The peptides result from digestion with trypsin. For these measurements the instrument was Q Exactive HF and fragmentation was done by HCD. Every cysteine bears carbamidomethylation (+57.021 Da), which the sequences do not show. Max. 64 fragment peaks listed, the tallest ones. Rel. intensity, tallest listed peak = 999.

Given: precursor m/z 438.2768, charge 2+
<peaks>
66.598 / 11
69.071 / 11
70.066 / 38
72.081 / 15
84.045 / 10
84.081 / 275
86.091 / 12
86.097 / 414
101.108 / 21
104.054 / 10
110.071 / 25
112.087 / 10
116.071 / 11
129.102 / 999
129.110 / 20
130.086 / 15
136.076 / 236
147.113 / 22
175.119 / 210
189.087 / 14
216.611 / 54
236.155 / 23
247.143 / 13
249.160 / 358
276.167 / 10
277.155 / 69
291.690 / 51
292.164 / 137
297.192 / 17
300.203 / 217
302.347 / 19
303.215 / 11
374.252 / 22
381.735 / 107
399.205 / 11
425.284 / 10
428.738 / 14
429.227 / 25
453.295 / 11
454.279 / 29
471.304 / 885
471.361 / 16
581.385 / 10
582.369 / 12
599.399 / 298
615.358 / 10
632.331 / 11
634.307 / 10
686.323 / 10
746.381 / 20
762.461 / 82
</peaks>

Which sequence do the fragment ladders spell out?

Precursor m/z 438.2768, charge 2+, neutral mass 874.539 Da.

y series (read from the C-terminus; start 19.018, water plus a proton):
y1 175.119: +156.101 = R
y2 303.215: +128.096 = K
y3 374.252: +71.037 = A
y4 471.304: +97.052 = P
y5 599.399: +128.095 = K
y6 762.461: +163.062 = Y
Gap from the last y ion to MH+: 113.09 = L/I

matched_peptide = IYKPAKR; calculated_mass = 874.539 Da. Telling L from I takes more than these masses.

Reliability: 0.99
Peak labels:
* 70.07 = P immonium
* 84.08 = K-NH3 immonium
* 86.10 = L/I immonium
* 101.11 = K immonium
* 112.09 = R-NH3 immonium
* 136.08 = Y immonium
* 175.12 = y1+
* 236.16 = y4++
* 249.16 = a2+
* 277.16 = b2+
* 291.69 = y5-NH3++
* 292.16 = internal-YK
* 297.19 = internal-KPA
* 300.20 = y5++
* 303.22 = y2+
* 374.25 = y3+
* 381.74 = y6++
* 425.28 = internal-KPAK
* 453.30 = y4-H2O+
* 454.28 = y4-NH3+
* 471.30 = y4+
* 582.37 = y5-NH3+
* 599.40 = y5+
* 762.46 = y6+